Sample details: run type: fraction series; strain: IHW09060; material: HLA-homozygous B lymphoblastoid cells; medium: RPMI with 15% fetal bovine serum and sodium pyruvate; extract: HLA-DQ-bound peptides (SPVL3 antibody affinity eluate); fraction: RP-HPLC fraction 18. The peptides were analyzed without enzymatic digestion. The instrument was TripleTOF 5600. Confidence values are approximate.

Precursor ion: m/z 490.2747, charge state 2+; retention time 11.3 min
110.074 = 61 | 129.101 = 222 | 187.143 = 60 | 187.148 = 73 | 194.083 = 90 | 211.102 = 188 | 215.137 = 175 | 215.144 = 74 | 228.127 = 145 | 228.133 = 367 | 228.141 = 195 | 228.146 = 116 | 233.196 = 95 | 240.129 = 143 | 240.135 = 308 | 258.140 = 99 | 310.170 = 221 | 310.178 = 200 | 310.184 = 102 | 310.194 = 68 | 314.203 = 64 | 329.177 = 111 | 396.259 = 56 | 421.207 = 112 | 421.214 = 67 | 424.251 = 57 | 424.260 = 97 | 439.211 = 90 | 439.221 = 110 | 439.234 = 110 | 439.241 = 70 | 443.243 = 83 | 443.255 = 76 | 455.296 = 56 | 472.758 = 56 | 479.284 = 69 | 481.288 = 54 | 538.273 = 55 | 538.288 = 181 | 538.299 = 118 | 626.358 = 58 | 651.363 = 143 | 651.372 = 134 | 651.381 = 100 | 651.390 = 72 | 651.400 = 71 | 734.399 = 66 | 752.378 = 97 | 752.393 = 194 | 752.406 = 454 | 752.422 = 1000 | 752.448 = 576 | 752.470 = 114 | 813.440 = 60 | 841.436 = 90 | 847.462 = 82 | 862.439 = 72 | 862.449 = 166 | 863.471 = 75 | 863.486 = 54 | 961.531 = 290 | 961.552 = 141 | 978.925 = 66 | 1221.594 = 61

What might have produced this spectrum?
  VQTLVEKY [very likely]
  VQTIEVYK [long shot]
The evidence is split between these peptides.

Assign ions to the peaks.
b2 (228.133); y2 (310.178); internal TLV (314.203); b3 (329.177); y3-H2O (421.207); b4-H2O (424.251); y3 (439.221); internal TLVE (443.255); y4 (538.288); y5 (651.372); y6-H2O (734.399); y6 (752.422); y7-H2O (862.449); y7-NH3 (863.471)